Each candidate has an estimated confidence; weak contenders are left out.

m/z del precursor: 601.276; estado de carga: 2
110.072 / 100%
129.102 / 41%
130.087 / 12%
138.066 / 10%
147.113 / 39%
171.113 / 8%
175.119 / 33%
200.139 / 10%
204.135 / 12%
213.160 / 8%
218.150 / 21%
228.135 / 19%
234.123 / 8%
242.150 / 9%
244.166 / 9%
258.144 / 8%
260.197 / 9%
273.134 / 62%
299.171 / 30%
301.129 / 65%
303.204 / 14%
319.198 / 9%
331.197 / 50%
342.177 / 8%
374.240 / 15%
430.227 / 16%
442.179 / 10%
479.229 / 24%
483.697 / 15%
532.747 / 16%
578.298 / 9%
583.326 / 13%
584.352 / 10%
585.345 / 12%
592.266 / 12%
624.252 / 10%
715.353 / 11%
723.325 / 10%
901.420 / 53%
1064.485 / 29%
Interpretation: HYGEHVC[Carbamidomethyl]TAK
Estimated probability: 99%
Close rivals: none
Modifications: carbamidomethylation on C7
Calculated mass: 1200.5346 Da
Backbone bonds with an ion: 8 of 9
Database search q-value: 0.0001
Protein match: Myb-binding protein 1A (MYBBP1A, Q9BQG0)
Location: 332-341
Precursor neutral mass: 1200.537 Da
Order not shown by the fragments: G3-E4
Annotation: y1+ at 147.113, y2+ at 218.150, y3+ at 319.198, y4+ at 479.229, y5+ at 578.298, y6+ at 715.353, y8+ at 901.420, y9+ at 1064.485, y9++ at 532.747, b2+ at 301.129, b5+ at 624.252, b6+ at 723.325, b7++ at 442.179, y1-H2O+ at 129.102, y1-NH3+ at 130.087, y2-H2O+ at 200.139, b8-H2O++ at 483.697, a2+ at 273.134, precursor-H2O++ at 592.266, immonium H at 110.072

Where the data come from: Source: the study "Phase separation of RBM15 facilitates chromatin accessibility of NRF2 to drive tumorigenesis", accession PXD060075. Species: Homo sapiens. enzyme=trypsin. MS2 spectra: HCD, acquired on Q Exactive.